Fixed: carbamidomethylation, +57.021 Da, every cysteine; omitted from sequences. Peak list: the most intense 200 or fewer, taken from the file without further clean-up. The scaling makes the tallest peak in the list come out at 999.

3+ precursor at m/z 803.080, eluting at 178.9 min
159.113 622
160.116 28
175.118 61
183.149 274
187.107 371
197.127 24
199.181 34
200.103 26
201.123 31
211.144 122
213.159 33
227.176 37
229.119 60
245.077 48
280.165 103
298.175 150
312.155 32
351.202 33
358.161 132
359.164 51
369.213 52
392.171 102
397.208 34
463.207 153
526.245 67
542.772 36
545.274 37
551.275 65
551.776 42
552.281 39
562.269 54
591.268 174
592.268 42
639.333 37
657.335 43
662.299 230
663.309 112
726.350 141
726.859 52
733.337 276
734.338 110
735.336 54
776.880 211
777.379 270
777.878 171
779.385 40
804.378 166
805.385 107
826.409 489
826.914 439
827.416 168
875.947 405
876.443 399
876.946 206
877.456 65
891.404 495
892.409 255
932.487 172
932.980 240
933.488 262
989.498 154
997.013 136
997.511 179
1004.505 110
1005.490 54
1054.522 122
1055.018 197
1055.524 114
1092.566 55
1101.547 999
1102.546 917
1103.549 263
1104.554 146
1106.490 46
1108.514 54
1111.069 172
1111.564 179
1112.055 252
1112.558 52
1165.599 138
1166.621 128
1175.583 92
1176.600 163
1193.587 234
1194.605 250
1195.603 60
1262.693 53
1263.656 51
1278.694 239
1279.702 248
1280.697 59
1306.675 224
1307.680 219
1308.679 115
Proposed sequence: unknown
Precursor neutral mass: 2406.218 Da

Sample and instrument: The sample under study is from Pseudomonas aeruginosa PAO1. Conditions of this sample: material: cells; medium: M9 minimal medium; time: 16 h (mid-log phase). For digestion, trypsin was used. Measurements were performed with Q Exactive as the instrument.